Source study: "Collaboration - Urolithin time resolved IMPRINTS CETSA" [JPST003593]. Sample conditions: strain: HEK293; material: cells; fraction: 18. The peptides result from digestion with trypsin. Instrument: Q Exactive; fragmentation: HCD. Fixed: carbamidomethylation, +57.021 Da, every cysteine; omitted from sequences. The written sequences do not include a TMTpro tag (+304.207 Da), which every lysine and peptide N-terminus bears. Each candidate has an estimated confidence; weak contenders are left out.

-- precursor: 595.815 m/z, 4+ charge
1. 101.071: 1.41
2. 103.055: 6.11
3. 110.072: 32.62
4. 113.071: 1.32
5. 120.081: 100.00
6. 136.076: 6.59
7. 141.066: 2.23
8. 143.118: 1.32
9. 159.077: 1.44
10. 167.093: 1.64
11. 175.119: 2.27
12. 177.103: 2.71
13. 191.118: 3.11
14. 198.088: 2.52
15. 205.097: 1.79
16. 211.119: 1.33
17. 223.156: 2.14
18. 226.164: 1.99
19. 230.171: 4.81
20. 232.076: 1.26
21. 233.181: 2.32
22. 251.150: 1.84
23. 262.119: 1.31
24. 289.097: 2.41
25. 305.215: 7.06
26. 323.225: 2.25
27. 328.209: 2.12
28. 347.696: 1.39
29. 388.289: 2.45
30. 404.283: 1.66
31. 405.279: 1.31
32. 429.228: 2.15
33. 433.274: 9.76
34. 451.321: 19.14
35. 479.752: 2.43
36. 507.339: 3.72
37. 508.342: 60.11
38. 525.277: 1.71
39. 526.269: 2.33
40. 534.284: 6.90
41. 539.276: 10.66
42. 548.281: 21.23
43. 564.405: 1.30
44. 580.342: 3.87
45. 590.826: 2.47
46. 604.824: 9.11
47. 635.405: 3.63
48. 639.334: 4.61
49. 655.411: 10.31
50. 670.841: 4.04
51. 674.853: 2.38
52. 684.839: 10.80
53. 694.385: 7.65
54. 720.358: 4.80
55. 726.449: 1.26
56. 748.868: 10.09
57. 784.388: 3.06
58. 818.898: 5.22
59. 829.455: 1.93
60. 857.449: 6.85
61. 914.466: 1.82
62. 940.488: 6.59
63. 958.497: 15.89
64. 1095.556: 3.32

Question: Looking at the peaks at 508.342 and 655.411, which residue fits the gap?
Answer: Here the gap is 147.069, a match for phenylalanine (F) with its residue mass of 147.068.

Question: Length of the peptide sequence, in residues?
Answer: Residue count: 16.

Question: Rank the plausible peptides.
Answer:
- QFNYTHICAGASAFGK	99%

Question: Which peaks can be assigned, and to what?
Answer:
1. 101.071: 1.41 Imm-Q
2. 103.055: 6.11 unassigned
3. 110.072: 32.62 Imm-H
4. 113.071: 1.32 unassigned
5. 120.081: 100.00 Imm-F
6. 136.076: 6.59 Imm-Y
7. 141.066: 2.23 int AS-H2O
8. 143.118: 1.32 unassigned
9. 159.077: 1.44 int AS
10. 167.093: 1.64 unassigned
11. 175.119: 2.27 unassigned
12. 177.103: 2.71 int FG-CO
13. 191.118: 3.11 unassigned
14. 198.088: 2.52 unassigned
15. 205.097: 1.79 int FG
16. 211.119: 1.33 unassigned
17. 223.156: 2.14 int HI-CO
18. 226.164: 1.99 y1²⁺
19. 230.171: 4.81 unassigned
20. 232.076: 1.26 int CA
21. 233.181: 2.32 unassigned
22. 251.150: 1.84 int HI
23. 262.119: 1.31 int FN
24. 289.097: 2.41 int CAG
25. 305.215: 7.06 intact tag
26. 323.225: 2.25 unassigned
27. 328.209: 2.12 y3²⁺
28. 347.696: 1.39 unassigned
29. 388.289: 2.45 unassigned
30. 404.283: 1.66 unassigned
31. 405.279: 1.31 a1
32. 429.228: 2.15 unassigned
33. 433.274: 9.76 b1
34. 451.321: 19.14 y1
35. 479.752: 2.43 unassigned
36. 507.339: 3.72 unassigned
37. 508.342: 60.11 y2
38. 525.277: 1.71 unassigned
39. 526.269: 2.33 unassigned
40. 534.284: 6.90 unassigned
41. 539.276: 10.66 b6-H2O²⁺
42. 548.281: 21.23 b6²⁺
43. 564.405: 1.30 unassigned
44. 580.342: 3.87 b2
45. 590.826: 2.47 unassigned
46. 604.824: 9.11 b7²⁺
47. 635.405: 3.63 unassigned
48. 639.334: 4.61 unassigned
49. 655.411: 10.31 y3
50. 670.841: 4.04 unassigned
51. 674.853: 2.38 unassigned
52. 684.839: 10.80 b8²⁺
53. 694.385: 7.65 b3
54. 720.358: 4.80 b9²⁺
55. 726.449: 1.26 y4
56. 748.868: 10.09 b10²⁺
57. 784.388: 3.06 b11²⁺
58. 818.898: 5.22 b12-H2O²⁺
59. 829.455: 1.93 a4
60. 857.449: 6.85 b4
61. 914.466: 1.82 unassigned
62. 940.488: 6.59 b5-H2O
63. 958.497: 15.89 b5
64. 1095.556: 3.32 b6

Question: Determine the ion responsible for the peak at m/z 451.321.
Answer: You are looking at y1 at m/z 451.321, which corresponds to the last residue (K), charge 1+.

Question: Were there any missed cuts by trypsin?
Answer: No, none.